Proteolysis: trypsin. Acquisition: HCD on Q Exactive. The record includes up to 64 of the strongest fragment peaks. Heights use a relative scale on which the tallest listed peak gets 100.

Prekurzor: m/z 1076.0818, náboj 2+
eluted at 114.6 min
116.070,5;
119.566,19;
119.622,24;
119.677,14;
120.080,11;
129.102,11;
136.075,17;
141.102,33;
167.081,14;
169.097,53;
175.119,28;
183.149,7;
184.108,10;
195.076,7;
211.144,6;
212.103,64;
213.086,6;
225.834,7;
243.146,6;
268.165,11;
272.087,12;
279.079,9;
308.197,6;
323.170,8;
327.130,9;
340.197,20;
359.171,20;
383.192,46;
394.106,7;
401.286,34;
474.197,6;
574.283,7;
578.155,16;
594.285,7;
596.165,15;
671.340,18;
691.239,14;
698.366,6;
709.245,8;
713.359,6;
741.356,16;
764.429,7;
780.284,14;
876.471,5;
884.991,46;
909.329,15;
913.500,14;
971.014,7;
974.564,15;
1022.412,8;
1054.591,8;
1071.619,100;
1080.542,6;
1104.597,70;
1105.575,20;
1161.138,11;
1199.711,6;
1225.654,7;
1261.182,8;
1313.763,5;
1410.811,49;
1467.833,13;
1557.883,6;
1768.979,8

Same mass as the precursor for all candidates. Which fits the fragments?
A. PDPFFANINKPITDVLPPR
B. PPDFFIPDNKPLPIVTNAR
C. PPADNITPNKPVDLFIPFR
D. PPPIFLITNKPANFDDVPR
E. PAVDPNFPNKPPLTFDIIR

Option E, PAVDPNFPNKPPLTFDIIR. Matching b and y ions: 2 for A, 1 for B, 1 for C, 1 for D and 17 for E.

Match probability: 0.99
Annotated peaks: 120.080 is imm(F), 141.102 is a2, 169.097 is b2, 175.119 is y1, 183.149 is internal PL-CO, 184.108 is internal PN-CO, 211.144 is internal PL, 212.103 is internal PN, 213.086 is internal DP, 243.146 is internal NK, 268.165 is b3, 308.197 is internal PPL, 327.130 is internal DPN, 340.197 is internal PNK, 359.171 is internal PNF, 383.192 is b4, 401.286 is y3, 474.197 is internal DPNF, 574.283 is internal PLTFD, 594.285 is b6, 671.340 is internal PPLTFD, 713.359 is a7, 741.356 is b7, 764.429 is y6, 876.471 is y15-NH3²⁺, 884.991 is y15²⁺, 974.564 is y8, 1054.591 is y9-NH3, 1071.619 is y9, 1080.542 is b10, 1199.711 is y10, 1313.763 is y11, 1410.811 is y12, 1557.883 is y13, 1768.979 is y15